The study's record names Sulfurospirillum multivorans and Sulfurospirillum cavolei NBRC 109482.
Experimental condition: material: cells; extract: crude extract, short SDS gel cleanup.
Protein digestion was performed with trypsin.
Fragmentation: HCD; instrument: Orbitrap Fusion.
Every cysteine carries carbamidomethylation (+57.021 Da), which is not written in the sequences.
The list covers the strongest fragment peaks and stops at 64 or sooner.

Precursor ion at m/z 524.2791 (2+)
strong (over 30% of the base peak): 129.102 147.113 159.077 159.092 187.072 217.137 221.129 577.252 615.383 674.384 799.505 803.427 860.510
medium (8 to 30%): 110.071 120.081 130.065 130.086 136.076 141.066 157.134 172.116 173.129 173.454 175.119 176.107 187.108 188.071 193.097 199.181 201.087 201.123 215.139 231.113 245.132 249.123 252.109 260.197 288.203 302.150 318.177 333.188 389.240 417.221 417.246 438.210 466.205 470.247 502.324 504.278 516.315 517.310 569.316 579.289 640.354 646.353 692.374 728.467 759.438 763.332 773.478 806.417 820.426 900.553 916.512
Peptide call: MIEGISEIR - 0.50; else MLEGISEIR - 0.50
Precursor neutral mass: 1046.544 Da
Fragment annotation, assuming the first: 175.119 (y1) | 217.137 (a2) | 245.132 (b2) | 288.203 (y2) | 417.246 (y3) | 504.278 (y4) | 674.384 (y6) | 803.427 (y7) | 916.512 (y8)
Probably co-isolated: DASGTIIELK (2+, m/z 523.79): 147.113 (y1) | 187.072 (b2) | 260.197 (y2) | 389.240 (y3) | 502.324 (y4) | 773.478 (y7) | 860.510 (y8)